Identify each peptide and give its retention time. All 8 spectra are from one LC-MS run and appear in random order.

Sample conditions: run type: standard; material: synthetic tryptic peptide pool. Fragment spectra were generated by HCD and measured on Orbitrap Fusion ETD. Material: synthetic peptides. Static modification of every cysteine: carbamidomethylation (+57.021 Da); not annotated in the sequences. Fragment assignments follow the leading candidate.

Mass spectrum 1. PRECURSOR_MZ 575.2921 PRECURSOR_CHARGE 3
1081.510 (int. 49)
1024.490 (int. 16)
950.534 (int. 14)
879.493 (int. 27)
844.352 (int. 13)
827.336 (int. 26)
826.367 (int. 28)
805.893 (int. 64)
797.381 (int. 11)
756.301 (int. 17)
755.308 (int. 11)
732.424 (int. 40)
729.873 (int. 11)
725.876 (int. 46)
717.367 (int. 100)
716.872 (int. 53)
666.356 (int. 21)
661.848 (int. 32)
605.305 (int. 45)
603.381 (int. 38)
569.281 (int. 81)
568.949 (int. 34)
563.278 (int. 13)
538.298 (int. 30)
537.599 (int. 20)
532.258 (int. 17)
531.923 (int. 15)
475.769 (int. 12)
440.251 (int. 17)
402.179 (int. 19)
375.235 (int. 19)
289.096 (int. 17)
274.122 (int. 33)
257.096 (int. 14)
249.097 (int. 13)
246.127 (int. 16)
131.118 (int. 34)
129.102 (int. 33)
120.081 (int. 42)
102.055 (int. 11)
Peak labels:
y3 +SLR	375.24
y4 +Y	538.30
y5 +Q	666.36
y8 +PTC	1024.49
y9 +G	1081.51
y10++ +K	605.31
y11++ +L	661.85
y12++ +Q	725.88
y13++ +C	805.89
y13+++	537.60
b2 +LC	274.12
b3 +Q	402.18
y9-H2O++	532.26
y12-H2O++	716.87
y12-NH3++	717.37
y13-NH3++	797.38
a2	246.13
int CQ	289.10
Likeliest peptide: LCQLKGPTCQYSLR, probability 99%
Recorded at 27.9 min

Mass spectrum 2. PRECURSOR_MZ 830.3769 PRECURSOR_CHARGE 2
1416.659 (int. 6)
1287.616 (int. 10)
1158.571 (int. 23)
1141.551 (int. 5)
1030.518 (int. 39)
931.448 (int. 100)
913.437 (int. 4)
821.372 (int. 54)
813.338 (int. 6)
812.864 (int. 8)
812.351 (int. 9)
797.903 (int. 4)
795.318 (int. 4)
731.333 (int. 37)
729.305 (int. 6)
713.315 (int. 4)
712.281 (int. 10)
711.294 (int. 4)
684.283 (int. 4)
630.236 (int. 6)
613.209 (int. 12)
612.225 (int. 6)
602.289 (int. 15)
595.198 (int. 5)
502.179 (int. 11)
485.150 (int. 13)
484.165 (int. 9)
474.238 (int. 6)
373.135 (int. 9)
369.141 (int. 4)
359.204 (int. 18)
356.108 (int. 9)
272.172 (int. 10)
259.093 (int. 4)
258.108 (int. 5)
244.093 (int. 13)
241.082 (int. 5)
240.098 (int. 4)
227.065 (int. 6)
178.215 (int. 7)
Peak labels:
y2 +PR	272.17
y3 +S	359.20
y5 +QD	602.29
y6 +E	731.33
y8 +TV	931.45
y9 +V	1030.52
y10 +Q	1158.57
y11 +E	1287.62
y12 +E	1416.66
b2 +QD	244.09
b3 +E	373.14
b4 +E	502.18
b5 +Q	630.24
b6 +V	729.31
y6-H2O	713.32
y8-H2O	913.44
y10-NH3	1141.55
b2-NH3	227.07
b3-NH3	356.11
b4-H2O	484.17
b4-NH3	485.15
b5-H2O	612.23
b5-NH3	613.21
b6-H2O	711.29
b6-NH3	712.28
precursor-H2O++	821.37
int EQ-H2O	240.10
int EE-H2O	241.08
int EQ	258.11
int EE	259.09
Likeliest peptide: QDEEQVTVEQDSPR, probability 99%
Recorded at 21.1 min

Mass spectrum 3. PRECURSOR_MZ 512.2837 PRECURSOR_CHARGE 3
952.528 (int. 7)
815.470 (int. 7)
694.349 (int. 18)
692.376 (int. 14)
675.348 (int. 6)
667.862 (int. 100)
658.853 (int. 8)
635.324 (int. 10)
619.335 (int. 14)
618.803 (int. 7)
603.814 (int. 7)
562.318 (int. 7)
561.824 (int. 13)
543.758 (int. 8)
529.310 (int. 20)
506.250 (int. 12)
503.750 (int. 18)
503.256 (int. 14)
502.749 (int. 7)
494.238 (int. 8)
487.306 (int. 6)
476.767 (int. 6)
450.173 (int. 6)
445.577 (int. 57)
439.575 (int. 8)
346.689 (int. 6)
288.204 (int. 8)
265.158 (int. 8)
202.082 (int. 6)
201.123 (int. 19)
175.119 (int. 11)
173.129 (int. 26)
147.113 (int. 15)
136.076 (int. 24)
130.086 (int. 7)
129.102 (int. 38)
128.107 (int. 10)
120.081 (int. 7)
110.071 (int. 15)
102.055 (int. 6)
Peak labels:
y1 +K	147.11
y4 +SRP	487.31
y7 +SQL	815.47
y8 +H	952.53
y8++	476.77
y10++ +AV	561.82
y11++ +D	619.34
y12++ +P	667.86
y12+++	445.58
b2 +VT	201.12
y1-H2O	129.10
y1-NH3	130.09
y12-H2O++	658.85
a2	173.13
H immonium	110.07
y10++ 13C	562.32
Likeliest peptide: VTPDAVHSQLSRPK, probability 99%
Recorded at 18.8 min

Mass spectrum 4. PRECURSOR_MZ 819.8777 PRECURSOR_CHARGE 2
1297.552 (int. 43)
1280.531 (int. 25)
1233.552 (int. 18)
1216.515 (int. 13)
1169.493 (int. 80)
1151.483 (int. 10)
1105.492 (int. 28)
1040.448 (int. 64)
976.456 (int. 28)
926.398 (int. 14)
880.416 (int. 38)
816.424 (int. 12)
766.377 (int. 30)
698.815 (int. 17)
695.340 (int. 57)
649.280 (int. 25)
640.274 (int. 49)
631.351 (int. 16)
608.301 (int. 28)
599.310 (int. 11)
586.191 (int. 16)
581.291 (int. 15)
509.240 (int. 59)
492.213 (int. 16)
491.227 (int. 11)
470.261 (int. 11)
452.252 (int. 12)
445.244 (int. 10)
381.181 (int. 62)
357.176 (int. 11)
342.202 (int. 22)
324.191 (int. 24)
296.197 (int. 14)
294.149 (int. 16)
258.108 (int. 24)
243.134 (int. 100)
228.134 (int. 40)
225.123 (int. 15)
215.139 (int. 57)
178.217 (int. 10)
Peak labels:
y2 +M[+15.9949]K	294.15
y3 +S	381.18
y4 +Q	509.24
y5 +V	608.30
y6 +S	695.34
y7 +A	766.38
y8 +N	880.42
y9 +C	1040.45
y10 +E	1169.49
y11 +Q	1297.55
y11++	649.28
y12++ +V	698.82
b2 +EL	243.13
b3 +V	342.20
b4 +Q	470.26
b5 +E	599.31
y4-CH4SO	445.24
y4-H2O	491.23
y4-NH3	492.21
y6-CH4SO	631.35
y8-CH4SO	816.42
y9-CH4SO	976.46
y10-CH4SO	1105.49
y10-H2O	1151.48
y11-CH4SO	1233.55
y11-NH3	1280.53
y11-H2O++	640.27
b2-H2O	225.12
b3-H2O	324.19
b4-H2O	452.25
b5-H2O	581.29
b8-H2O	926.40
a2	215.14
int VQ	228.13
int QE	258.11
int VQE	357.18
Likeliest peptide: ELVQECNASVQSM[+15.9949]K, probability 99%
Recorded at 20.5 min

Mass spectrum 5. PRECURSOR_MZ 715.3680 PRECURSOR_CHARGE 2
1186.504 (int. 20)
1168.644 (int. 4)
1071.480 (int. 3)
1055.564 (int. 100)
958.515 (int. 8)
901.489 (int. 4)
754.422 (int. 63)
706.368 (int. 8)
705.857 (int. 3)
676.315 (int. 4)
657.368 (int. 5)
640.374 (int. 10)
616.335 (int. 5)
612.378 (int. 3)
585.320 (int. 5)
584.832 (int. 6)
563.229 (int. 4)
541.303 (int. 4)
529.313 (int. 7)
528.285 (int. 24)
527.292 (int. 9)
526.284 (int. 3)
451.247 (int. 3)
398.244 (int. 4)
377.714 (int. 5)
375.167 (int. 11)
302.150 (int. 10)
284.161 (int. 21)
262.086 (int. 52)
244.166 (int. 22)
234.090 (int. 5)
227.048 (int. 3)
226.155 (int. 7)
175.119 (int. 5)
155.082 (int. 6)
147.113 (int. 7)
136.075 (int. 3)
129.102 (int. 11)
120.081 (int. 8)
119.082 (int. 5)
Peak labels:
y1 +R	175.12
y5	529.31
y7 +GA	657.37
y8 +P	754.42
y8++	377.71
y9 +F	901.49
y9++	451.25
y10 +G	958.52
y11 +P	1055.56
y11++	528.29
y12 +I	1168.64
y12++	584.83
b2 +TC	262.09
b3 +I	375.17
b6 +PGF	676.32
a2	234.09
precursor-H2O++	706.37
int PG	155.08
int PGF	302.15
F immonium	120.08
Likeliest peptide: TCIPGFPGAPSAVR, probability 99%
Recorded at 39.0 min

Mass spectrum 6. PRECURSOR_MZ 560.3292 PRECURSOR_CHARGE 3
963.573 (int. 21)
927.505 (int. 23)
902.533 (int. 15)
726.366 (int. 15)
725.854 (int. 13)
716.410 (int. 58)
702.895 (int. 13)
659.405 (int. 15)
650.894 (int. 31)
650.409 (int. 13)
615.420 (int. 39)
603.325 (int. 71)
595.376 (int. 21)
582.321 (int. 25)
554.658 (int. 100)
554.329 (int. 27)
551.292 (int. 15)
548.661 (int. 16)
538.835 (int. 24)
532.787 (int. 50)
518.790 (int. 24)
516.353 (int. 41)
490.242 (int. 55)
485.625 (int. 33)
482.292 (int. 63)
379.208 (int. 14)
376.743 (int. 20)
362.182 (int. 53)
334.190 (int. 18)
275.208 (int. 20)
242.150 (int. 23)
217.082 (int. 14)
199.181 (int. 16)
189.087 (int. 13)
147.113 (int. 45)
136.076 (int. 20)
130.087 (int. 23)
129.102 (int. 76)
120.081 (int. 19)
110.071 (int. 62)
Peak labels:
y1 +K	147.11
y2 +K	275.21
y4 +LQ	516.35
y5 +V	615.42
y6++ +H	376.74
y8 +PN	963.57
y8++	482.29
y9++ +L	538.84
y10++ +L	595.38
y11++ +Q	659.41
y12+++ +H	485.63
b3 +[-17.0265]-QLH	362.18
b4 +Q	490.24
b5 +L	603.33
b6 +L	716.41
b8 +PN	927.51
b9++ +H	532.79
b10++ +V	582.32
b12++ +LQ	702.90
y1-H2O	129.10
y1-NH3	130.09
y11-NH3++	650.89
a3	334.19
precursor-H2O+++	554.33
precursor-NH3+++	554.66
int QL	242.15
int LHQ	379.21
H immonium	110.07
Likeliest peptide: [-17.0265]-QLHQLLPNHVLQKK, probability 99%
Recorded at 32.0 min

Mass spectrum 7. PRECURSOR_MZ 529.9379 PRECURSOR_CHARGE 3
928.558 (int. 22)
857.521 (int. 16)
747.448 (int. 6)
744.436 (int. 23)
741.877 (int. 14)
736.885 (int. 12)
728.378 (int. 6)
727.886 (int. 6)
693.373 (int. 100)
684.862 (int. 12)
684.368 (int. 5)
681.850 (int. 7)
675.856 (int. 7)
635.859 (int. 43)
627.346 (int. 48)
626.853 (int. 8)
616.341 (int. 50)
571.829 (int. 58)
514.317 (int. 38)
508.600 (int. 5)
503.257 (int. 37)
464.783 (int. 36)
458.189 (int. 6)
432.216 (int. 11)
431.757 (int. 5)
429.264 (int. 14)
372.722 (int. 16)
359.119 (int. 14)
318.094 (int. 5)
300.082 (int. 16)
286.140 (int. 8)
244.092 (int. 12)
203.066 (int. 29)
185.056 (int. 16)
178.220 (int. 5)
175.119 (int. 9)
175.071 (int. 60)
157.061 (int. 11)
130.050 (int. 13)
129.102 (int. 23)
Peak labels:
y1 +R	175.12
y3 +QE	432.22
y4 +A	503.26
y5 +L	616.34
y6 +K	744.44
y6++	372.72
y7 +L	857.52
y7++	429.26
y8 +A	928.56
y8++	464.78
y9++ +V	514.32
y10++ +D	571.83
y11++ +Q	635.86
y12++ +D	693.37
y13++ +S	736.89
b2 +DS	203.07
b3 +D	318.09
y11-H2O++	626.85
y11-NH3++	627.35
y12-H2O++	684.37
y12-NH3++	684.86
y13-H2O++	727.89
y13-NH3++	728.38
b2-H2O	185.06
b3-H2O	300.08
a2	175.07
int DQ	244.09
int DVA	286.14
int DQD	359.12
int DQDV	458.19
Likeliest peptide: DSDQDVALKLAQER, probability 99%
Recorded at 32.3 min

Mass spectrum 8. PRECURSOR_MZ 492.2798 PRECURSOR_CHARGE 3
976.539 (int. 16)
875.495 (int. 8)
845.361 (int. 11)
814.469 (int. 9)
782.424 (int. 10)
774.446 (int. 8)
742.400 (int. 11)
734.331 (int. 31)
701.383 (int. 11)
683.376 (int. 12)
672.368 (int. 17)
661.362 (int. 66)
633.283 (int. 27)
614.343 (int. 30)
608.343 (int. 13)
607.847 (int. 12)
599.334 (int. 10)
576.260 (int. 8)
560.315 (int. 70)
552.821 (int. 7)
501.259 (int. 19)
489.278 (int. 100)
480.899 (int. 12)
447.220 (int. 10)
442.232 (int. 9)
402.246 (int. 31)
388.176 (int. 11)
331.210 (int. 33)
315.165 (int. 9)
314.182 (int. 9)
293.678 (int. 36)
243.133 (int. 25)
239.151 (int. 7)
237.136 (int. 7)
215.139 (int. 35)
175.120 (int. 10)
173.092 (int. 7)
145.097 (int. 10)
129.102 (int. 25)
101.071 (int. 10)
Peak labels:
y1 +R	175.12
y3 +GV	331.21
y4 +A	402.25
y5 +S	489.28
y6 +A	560.32
y7 +T	661.36
y8 +L	774.45
y9 +T	875.50
y10 +T	976.54
y11++ +K	552.82
b2 +IE	243.13
b6	701.38
b7 +L	814.47
y3-NH3	314.18
y12-H2O++	607.85
y12-NH3++	608.34
y13-H2O++	672.37
b6-H2O	683.38
a2	215.14
int TA-CO	145.10
int TA	173.09
int SAGV	315.17
Q immonium	101.07
Likeliest peptide: IEQKTTLTASAGVR, probability 99%
Recorded at 20.6 min